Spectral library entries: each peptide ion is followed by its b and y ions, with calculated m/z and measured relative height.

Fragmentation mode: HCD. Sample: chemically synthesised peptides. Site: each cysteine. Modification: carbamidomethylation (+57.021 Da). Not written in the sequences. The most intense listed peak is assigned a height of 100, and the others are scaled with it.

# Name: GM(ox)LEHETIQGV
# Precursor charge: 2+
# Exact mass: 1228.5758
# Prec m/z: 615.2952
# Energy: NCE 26
(118.086 18) = y1,
(175.108 58) = y2,
(205.064 9) = b2,
(303.166 34) = y3,
(318.148 3) = b3,
(407.674 11) = b7^2,
(416.250 3) = y4,
(447.191 3) = b4,
(464.216 15) = b8^2,
(528.245 26) = b9^2,
(556.756 18) = b10^2,
(584.250 6) = b5,
(713.292 11) = b6,
(783.400 2) = y7,
(814.340 57) = b7,
(912.442 3) = y8,
(927.424 100) = b8,
(1025.526 6) = y9,
(1055.483 72) = b9,
(1112.504 16) = b10

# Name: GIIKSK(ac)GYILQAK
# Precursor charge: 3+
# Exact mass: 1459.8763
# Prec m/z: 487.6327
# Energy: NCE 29
(147.113 4) = y1,
(171.113 16) = b2,
(218.150 13) = y2,
(284.197 2) = b3,
(286.692 3) = y5^2,
(346.208 10) = y3,
(459.293 36) = y4,
(499.324 3) = b5,
(525.303 2) = y9^2,
(572.377 26) = y5,
(589.351 36) = y10^2,
(645.893 100) = y11^2,
(669.429 3) = b6,
(726.451 13) = b7,
(735.440 6) = y6,
(792.461 17) = y7,
(889.514 11) = b8,
(962.567 4) = y8,
(1049.599 26) = y9

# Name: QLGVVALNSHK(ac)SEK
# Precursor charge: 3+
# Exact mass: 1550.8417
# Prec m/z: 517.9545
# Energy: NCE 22
(242.150 5) = b2,
(436.217 4) = y7^2,
(492.759 9) = y8^2,
(528.278 42) = y9^2,
(533.293 1) = y4,
(577.812 100) = y10^2,
(627.346 3) = y11^2,
(655.857 58) = y12^2,
(712.399 5) = y13^2,
(757.384 2) = y6,
(871.427 3) = y7,
(984.511 1) = y8

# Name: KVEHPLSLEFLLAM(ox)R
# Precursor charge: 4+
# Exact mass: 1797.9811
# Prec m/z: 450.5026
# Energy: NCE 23
(175.119 2) = y1,
(197.099 3) = y3^2,
(253.641 16) = y4^2,
(310.183 5) = y5^2,
(322.154 7) = y2,
(383.718 1) = y6^2,
(393.191 51) = y3,
(396.224 2) = b7^2,
(452.766 5) = b8^2,
(494.272 4) = b4,
(506.276 67) = y4,
(517.287 59) = b9^2,
(590.822 100) = b10^2,
(591.325 57) = b5,
(619.360 6) = y5,
(647.364 30) = b11^2,
(704.409 3) = b6,
(791.441 1) = b7,
(1033.568 10) = b9,
(1180.636 4) = b10

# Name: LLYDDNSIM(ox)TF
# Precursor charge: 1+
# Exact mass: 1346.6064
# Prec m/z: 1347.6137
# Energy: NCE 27
(227.175 23) = b2,
(267.134 3) = y2,
(390.239 9) = b3,
(414.169 62) = y3,
(505.266 23) = b4,
(614.285 8) = y5,
(620.293 36) = b5,
(728.328 13) = y6,
(734.336 41) = b6,
(821.368 100) = b7,
(843.355 5) = y7,
(934.452 40) = b8,
(958.382 6) = y8,
(1081.487 25) = b9,
(1121.446 18) = y9,
(1182.535 16) = b10,
(1234.530 3) = y10

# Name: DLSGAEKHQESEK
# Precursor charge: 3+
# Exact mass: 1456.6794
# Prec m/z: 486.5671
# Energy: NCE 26
(147.113 2) = y1,
(229.118 12) = b2,
(316.150 2) = b3,
(363.187 2) = y3,
(507.746 2) = y8^2,
(543.265 3) = y9^2,
(571.775 17) = y10^2,
(615.291 100) = y11^2,
(620.289 2) = y5,
(757.348 4) = y6

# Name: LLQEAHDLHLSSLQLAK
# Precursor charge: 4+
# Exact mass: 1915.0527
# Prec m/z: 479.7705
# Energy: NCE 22
(147.113 3) = y1,
(218.150 2) = y2,
(227.175 19) = b2,
(331.234 3) = y3,
(353.186 2) = b9^3,
(390.880 2) = b10^3,
(419.891 3) = b11^3,
(430.266 2) = y8^2,
(459.293 2) = y4,
(478.268 7) = y13^3,
(498.795 1) = y9^2,
(521.283 5) = y14^3,
(529.275 10) = b9^2,
(555.338 11) = y10^2,
(563.969 100) = y15^3,
(572.377 1) = y5,
(590.656 1) = b16^3,
(601.664 86) = y16^3,
(612.851 3) = y11^2,
(659.409 5) = y6,
(672.849 3) = b12^2,
(681.380 2) = y12^2,
(716.899 5) = y13^2,
(746.441 9) = y7,
(781.420 7) = y14^2,
(793.420 3) = b14^2,
(859.525 3) = y8

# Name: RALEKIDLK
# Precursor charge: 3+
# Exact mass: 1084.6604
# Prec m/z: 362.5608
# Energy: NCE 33
(147.113 81) = y1,
(228.146 36) = b2,
(244.658 1) = y4^2,
(260.197 88) = y2,
(299.687 2) = b5^2,
(308.705 1) = y5^2,
(341.230 75) = b3,
(356.229 14) = b6^2,
(375.224 36) = y3,
(413.743 35) = b7^2,
(470.272 100) = b4,
(488.308 37) = y4,
(598.367 72) = b5,
(616.403 9) = y5,
(711.451 5) = b6,
(745.445 2) = y6,
(826.478 8) = b7